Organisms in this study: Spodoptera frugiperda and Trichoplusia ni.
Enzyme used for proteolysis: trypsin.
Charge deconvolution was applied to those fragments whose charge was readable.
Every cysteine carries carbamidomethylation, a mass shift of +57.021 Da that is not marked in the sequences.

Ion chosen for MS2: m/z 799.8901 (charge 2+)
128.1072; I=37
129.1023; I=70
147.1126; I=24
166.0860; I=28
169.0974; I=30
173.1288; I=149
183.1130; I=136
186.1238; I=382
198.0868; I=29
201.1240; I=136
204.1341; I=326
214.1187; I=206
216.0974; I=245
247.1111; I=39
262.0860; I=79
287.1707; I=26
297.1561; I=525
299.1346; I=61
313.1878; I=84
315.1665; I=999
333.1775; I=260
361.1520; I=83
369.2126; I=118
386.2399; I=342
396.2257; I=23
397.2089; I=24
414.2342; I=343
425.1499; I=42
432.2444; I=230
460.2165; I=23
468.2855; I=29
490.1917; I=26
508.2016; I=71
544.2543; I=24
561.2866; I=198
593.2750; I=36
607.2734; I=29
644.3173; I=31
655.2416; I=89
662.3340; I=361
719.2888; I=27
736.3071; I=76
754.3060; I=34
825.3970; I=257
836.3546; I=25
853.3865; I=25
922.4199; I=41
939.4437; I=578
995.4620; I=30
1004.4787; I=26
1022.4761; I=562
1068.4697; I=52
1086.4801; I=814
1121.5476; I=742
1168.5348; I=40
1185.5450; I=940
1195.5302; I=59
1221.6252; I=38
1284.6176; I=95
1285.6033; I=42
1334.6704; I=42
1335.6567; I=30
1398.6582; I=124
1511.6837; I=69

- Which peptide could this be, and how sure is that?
  VTNVVM[Oxidation]NYTEVEGK (prob. 99%)

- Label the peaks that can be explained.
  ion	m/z
y1-H2O	129.1023
y1	147.1126
a2	173.1288
b2-H2O	183.1130
y2-H2O	186.1238
internal-TN-H2O	198.0868
b2	201.1240
y2	204.1341
internal-NV	214.1187
internal-TN	216.0974
internal-VM[Oxidation]	247.1111
internal-M[Oxidation]N	262.0860
a3	287.1707
b3-H2O	297.1561
internal-NVV	313.1878
b3	315.1665
y3	333.1775
internal-VM[Oxidation]N	361.1520
a4	386.2399
b4-H2O	396.2257
b4-NH3	397.2089
b4	414.2342
internal-M[Oxidation]NY	425.1499
y4	432.2444
internal-NYTE	508.2016
y5	561.2866
y10 2+	593.2750
y6-H2O	644.3173
y6	662.3340
y7	825.3970
y8-NH3	922.4199
y8	939.4437
y9-CH4SO	1022.4761
y9-H2O	1068.4697
y9	1086.4801
y10-CH4SO	1121.5476
y10	1185.5450
y11	1284.6176
y12	1398.6582